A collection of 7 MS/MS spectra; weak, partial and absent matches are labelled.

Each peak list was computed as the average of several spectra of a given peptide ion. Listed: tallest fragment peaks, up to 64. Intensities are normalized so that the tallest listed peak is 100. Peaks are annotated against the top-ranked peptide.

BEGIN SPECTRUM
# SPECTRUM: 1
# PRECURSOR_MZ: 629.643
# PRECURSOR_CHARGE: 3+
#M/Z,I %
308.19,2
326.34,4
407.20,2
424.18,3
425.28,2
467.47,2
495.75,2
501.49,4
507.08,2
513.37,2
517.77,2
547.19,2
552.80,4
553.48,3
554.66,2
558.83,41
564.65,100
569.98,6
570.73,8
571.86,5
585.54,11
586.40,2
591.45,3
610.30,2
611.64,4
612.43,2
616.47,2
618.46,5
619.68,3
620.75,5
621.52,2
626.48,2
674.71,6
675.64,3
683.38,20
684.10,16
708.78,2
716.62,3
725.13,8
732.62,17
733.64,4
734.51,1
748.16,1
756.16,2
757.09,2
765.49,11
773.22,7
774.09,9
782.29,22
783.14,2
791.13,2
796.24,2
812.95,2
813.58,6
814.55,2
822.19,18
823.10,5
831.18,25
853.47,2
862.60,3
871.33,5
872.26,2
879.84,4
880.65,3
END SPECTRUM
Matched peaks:
* 831.18 = y14-H3PO4++
* 782.29 = y6
* 683.38 = y12-H3PO4++
* 822.19 = b14-H3PO4++
* 732.62 = y12++
* 774.09 = y13-H3PO4++
* 569.98 = y10-H3PO4++
* 424.18 = b3
* 783.14 = y6 isotope
* 708.78 = b12-H3PO4++
Possible sequences: {"KNT[+79.9663]NLNVK[+42.0106]AQNS[+79.9663]LIK": "95%"}
Calculated monoisotopic mass: 1885.9064 Da

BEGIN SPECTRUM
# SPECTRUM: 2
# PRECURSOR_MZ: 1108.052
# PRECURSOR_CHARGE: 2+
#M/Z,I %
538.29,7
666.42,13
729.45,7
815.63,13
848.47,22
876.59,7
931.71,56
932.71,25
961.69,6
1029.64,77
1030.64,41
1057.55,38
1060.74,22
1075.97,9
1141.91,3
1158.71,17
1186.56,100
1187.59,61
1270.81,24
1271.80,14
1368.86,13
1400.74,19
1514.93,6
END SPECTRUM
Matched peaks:
* 1186.56 = y9
* 1029.64 = b9
* 1187.59 = y9 isotope
* 931.71 = b9-H3PO4
* 1030.64 = b9 isotope
* 1057.55 = y8
* 932.71 = b9-H3PO4 isotope
* 1270.81 = b12-H3PO4
* 1060.74 = b10-H3PO4
* 1400.74 = y11
* 1158.71 = b10
* 1271.80 = b12-H3PO4 isotope
* 815.63 = b7
* 1368.86 = b12
* 961.69 = y15++
* 1514.93 = b14-H3PO4
Possible sequences: {"VPPS[+79.9663]KIITIEPLPFYEEY": "90%"}
Calculated monoisotopic mass: 2214.0901 Da

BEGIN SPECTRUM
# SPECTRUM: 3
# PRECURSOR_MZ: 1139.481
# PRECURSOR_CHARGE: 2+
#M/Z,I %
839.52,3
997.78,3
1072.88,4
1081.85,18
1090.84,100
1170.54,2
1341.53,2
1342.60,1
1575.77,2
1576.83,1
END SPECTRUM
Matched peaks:
* 1090.84 = precursor-H3PO4++
* 1081.85 = y18-NH3++
* 839.52 = y7
* 997.78 = y17-H3PO4++
* 1341.53 = b12-H3PO4
* 1575.77 = y13
* 1342.60 = b12-H3PO4 isotope
* 1576.83 = y13 isotope
Possible sequences: {"VSS[+79.9663]FSDYNKESDNNSYLTK": "25%", "VSSFS[+79.9663]DYNKESDNNSYLTK": "15%", "VS[+79.9663]SFSDYNKESDNNSYLTK": "15%"}

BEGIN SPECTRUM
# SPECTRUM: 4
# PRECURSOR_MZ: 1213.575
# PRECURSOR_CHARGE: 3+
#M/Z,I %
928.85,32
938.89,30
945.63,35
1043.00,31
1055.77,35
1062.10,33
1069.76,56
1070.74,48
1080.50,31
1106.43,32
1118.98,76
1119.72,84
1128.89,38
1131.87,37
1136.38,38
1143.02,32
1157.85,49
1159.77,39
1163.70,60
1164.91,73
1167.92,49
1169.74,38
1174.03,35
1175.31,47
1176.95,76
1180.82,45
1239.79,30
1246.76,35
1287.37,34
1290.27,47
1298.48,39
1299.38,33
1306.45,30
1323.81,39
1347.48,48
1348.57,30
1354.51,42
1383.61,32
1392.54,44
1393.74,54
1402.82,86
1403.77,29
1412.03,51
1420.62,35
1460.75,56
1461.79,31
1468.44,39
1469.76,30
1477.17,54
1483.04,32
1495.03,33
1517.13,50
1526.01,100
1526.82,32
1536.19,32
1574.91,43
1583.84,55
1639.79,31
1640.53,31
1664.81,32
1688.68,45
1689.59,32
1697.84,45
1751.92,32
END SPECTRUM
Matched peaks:
* 1526.01 = b27++
* 1176.95 = b21++
* 1118.98 = b20++
* 1069.76 = b19++
* 1412.03 = b25++
* 1180.82 = precursor-H3PO4+++
* 945.63 = y8
* 1664.81 = y14
* 1751.92 = y15
* 1639.79 = b29++
* 938.89 = b18-H3PO4++
Possible sequences: {"EKKPSNINGNIS[+79.9663]PVSELSYVDQDVQDIDLDNL": "50%", "EKKPSNINGNISPVS[+79.9663]ELSYVDQDVQDIDLDNL": "10%", "EKKPSNINGNISPVSELS[+79.9663]YVDQDVQDIDLDNL": "10%", "EKKPS[+79.9663]NINGNISPVSELSYVDQDVQDIDLDNL": "10%"}

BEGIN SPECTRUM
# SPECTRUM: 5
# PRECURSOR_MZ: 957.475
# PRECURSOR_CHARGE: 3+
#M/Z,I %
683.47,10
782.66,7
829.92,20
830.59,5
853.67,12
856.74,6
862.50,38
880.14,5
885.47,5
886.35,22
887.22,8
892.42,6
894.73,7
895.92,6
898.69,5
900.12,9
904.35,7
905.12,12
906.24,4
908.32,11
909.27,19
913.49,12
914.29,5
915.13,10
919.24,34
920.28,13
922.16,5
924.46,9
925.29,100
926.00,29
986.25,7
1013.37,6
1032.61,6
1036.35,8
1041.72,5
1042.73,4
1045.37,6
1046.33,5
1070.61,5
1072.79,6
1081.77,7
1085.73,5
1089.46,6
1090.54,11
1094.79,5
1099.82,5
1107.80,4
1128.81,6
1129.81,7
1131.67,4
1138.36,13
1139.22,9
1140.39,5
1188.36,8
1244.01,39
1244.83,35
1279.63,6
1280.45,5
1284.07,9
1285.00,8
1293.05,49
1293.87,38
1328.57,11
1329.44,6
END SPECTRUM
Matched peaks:
* 925.29 = precursor-H3PO4+++
* 1293.05 = y22++
* 1244.01 = y21++
* 862.50 = y22+++
* 829.92 = y21+++
* 909.27 = y16-H3PO4++ or b24+++
* 1138.36 = y19++
* 905.12 = b16++
* 1328.57 = y23++
* 683.47 = y6
* 1032.61 = y18-H3PO4++
Possible sequences: {"NTAPLVIC[+57.0215]SELHKSEES[+79.9663]IVPRPEGK": "40%", "NTAPLVIC[+57.0215]S[+79.9663]ELHKSEESIVPRPEGK": "40%", "NTAPLVIC[+57.0215]SELHKS[+79.9663]EESIVPRPEGK": "20%"}

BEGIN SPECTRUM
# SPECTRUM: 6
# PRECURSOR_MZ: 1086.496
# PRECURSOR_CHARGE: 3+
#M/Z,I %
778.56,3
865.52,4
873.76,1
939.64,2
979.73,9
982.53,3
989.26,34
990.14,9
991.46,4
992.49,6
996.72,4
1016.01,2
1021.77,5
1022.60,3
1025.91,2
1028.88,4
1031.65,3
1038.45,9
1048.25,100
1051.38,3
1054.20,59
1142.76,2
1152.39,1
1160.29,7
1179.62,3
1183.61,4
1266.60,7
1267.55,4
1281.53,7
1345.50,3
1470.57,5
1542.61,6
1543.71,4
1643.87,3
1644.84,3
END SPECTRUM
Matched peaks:
* 1054.20 = precursor-H3PO4+++
* 989.26 = y17++
* 1038.45 = b9-NH3
* 979.73 = b26+++ or y8
* 1266.60 = y11
* 1281.53 = b11
* 996.72 = b17++
* 865.52 = y7
* 1267.55 = y11 isotope
* 991.46 = b18-H3PO4++
* 1183.61 = b11-H3PO4
* 1179.62 = y10
* 1643.87 = y14
* 778.56 = y6
* 1644.84 = y14 isotope
* 1345.50 = y23++
Possible sequences: {"NAS[+79.9663]SENEKDILPVHTFESLSNSNDNIFR": "45%", "NASS[+79.9663]ENEKDILPVHTFESLSNSNDNIFR": "40%"}

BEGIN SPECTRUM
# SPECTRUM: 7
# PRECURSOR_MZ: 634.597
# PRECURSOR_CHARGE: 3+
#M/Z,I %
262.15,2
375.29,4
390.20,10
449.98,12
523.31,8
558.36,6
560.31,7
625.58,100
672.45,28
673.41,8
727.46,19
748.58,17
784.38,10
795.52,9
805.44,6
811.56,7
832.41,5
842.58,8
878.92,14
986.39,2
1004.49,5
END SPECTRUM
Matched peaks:
* 449.98 = y7++ or b8-H2O++
* 390.20 = y3-H2O
* 560.31 = b10++
* 1004.49 = b9
* 986.39 = b9-H2O
Possible sequences: {"VVDNNFNNSDM[+15.9949]NNNM[+15.9949]K": "60%"}

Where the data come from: The sample originates from Plasmodium falciparum. Fragmentation method: CID. Fragment masses are of low resolution, good to about 0.5 m/z.